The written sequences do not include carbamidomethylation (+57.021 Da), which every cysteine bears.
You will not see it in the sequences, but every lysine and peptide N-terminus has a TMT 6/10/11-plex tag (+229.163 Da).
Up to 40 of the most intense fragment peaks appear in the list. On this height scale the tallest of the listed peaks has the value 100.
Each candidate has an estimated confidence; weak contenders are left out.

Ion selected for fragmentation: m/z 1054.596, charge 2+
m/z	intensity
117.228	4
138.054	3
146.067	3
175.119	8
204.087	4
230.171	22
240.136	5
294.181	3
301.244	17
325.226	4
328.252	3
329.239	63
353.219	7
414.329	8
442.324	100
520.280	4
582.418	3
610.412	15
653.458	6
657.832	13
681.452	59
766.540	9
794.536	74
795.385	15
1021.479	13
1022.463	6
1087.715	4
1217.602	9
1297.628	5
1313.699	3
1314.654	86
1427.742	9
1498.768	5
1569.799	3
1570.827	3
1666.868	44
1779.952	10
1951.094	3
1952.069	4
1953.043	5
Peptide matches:
  VLPAALPPVPQ(+0.98)PVCTYR	98%
PTMs: deamidation on Q11
Elemental formula: C95[13C]4H159N22[15N]O25S
Calculated monoisotopic mass: 2107.1703 Da
Intensity explained: 93%
Observed mass: 2107.177 Da
Stretches of unproven order: P3-A4, P8-V9, P10-Q11, P12-Y16
Fragment annotation:
y1: 175.119
cleaved tag: 230.171
internal-PAA: 240.136
internal-PPV: 294.181
a1: 301.244
b1: 329.239
internal-LPAA: 353.219
a2: 414.329
b2: 442.324
internal-PPVPQ(+0.98): 520.280
a4: 582.418
b4: 610.412
a5: 653.458
y11 2+: 657.832
b5: 681.452
a6: 766.540
b6: 794.536
y6: 795.385
y8: 1021.479
b9: 1087.715
y10: 1217.602
y11-NH3: 1297.628
y11: 1314.654
y12: 1427.742
y13: 1498.768
y15: 1666.868
y16: 1779.952

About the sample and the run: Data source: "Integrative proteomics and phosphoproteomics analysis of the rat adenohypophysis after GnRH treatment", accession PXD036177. Biological source: Rattus norvegicus. Experimental condition: material: adenohypophysis; multiplexed conditions: negative control and GnRH (gonadorelin) treated. Protein digestion was performed with trypsin. Mass spectrometer Q Exactive HF, fragmentation HCD.